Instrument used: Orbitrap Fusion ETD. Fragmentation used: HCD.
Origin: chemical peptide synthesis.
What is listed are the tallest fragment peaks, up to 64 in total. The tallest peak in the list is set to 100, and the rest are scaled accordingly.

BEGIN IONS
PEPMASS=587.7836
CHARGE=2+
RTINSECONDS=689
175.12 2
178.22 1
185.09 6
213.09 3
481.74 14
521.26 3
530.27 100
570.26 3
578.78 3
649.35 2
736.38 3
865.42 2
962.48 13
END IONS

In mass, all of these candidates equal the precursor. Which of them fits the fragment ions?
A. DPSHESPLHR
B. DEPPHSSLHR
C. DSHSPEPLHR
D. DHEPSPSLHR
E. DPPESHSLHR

Pick E, DPPESHSLHR. The matched b and y ions number 5 for A, 3 for B, 2 for C, 2 for D and 8 for E.

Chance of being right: 99%
Annotation: y9++ at 530.27; y8++ at 481.74; y8+ at 962.48; a2+ at 185.09; y9-H2O++ at 521.26; precursor-H2O++ at 578.78; y6+ at 736.38; b2+ at 213.09; y1+ at 175.12; y7+ at 865.42; y5+ at 649.35